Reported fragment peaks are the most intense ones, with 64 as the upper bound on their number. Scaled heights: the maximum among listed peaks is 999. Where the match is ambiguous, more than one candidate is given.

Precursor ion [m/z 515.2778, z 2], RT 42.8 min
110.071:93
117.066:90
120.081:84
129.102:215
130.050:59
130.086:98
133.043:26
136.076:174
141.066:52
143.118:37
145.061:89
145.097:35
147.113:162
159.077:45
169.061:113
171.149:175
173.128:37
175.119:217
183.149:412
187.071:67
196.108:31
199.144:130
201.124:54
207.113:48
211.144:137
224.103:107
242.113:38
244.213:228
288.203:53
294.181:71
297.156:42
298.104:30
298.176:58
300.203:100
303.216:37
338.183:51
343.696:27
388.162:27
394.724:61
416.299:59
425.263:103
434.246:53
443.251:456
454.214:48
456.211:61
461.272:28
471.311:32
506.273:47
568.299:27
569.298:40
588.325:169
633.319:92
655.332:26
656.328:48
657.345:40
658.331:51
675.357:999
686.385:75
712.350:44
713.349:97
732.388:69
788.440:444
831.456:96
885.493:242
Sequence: GSPLSYHLR - confident, 99%
Molecular formula: C46H72N14O13; Calculated monoisotopic mass: 1028.5403 Da; Intensity explained: 61%; Cleavages seen: 7 of 8; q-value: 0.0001; Residues the ladder does not order: G1-S2
Peak annotations: y1 = 175.119, y2 = 288.203, y3 = 425.263, y4 = 588.325, y5 = 675.357, y5²⁺ = 338.183, y6 = 788.440, y6²⁺ = 394.724, y7 = 885.493, y7²⁺ = 443.251, b2 = 145.061, b3 = 242.113, y5-H2O = 657.345, y5-NH3 = 658.331, y7-H2O²⁺ = 434.246, b3-H2O = 224.103, a2 = 117.066, p-H2O²⁺ = 506.273, int(LS-CO) = 173.128, int(PL-CO) = 183.149, int(LS) = 201.124, int(PL) = 211.144, int(SPL) = 298.176, int(SYH) = 388.162, imm H = 110.071, imm Y = 136.076

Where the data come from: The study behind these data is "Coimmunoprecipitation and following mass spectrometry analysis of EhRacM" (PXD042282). Derived from Entamoeba histolytica HM-1:IMSS. The sample: strain: HM-1:IMSS; material: trophozoites; genotype: HA-EhRacM overexpression; treatment: DSP crosslinking; medium: BIS medium; extract: anti-HA co-immunoprecipitation eluate. Protein cleavage by trypsin. The peptides were measured on Orbitrap Fusion Lumos.